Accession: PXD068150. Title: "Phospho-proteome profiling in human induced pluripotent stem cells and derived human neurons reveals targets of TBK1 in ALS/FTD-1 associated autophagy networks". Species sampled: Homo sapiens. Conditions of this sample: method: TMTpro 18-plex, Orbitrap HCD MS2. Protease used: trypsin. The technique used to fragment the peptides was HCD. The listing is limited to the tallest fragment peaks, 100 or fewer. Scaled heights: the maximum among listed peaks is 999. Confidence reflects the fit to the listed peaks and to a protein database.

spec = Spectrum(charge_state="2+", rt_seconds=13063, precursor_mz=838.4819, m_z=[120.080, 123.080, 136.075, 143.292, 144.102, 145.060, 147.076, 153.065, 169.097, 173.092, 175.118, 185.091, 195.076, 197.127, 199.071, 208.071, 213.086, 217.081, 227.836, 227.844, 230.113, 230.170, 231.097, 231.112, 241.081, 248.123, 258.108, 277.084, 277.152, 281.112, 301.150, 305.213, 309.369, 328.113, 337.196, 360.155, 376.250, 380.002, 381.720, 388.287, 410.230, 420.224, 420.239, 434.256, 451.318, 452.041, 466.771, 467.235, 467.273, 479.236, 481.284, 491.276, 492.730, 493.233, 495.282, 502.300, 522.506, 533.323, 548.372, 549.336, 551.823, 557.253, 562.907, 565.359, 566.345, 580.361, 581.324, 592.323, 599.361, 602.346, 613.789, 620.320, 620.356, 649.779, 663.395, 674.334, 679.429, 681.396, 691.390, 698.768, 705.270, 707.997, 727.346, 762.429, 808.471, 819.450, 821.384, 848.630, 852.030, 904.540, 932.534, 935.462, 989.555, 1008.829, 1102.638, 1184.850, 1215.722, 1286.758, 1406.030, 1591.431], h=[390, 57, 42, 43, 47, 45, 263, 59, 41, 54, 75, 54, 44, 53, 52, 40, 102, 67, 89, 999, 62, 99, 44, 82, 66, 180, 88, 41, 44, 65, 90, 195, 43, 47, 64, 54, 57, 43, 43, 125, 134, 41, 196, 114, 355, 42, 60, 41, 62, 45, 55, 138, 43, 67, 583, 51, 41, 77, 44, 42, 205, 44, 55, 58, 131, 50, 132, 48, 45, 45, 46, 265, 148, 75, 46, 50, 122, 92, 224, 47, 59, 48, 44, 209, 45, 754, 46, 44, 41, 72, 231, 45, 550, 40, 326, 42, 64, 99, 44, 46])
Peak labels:
ion	m/z
y1	147.076
y2	248.123
b1	420.239
b2	533.323
b3	620.356
b4	691.390
b5	762.429
b6	819.450
b7	932.534
b8	989.555
b9	1102.638
b10	1215.722
b11	1286.758
y2-H2O	230.113
y2-NH3	231.097
y3-H2O	301.150
b3-H2O	602.346
a4	663.395
a7	904.540
intact tag	305.213
Rank 1: (tmtpro)-DLSAAGIGLLAAATQ - very strong
PTMs: a TMTpro tag on the N-terminus
Formula: C67[13C]7H127N17[15N]2O24
Monoisotopic mass: 1674.9477 Da
Precursor error: +0.9 ppm
Intensity explained: 35%
Bond coverage: 13 of 14
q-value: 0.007
From protein: Matrin-3 (MATR3, P43243)
Species: Homo sapiens
Measured neutral mass: 1674.949 Da
Specificity: one end was not made by the enzyme
Stretches of unproven order: none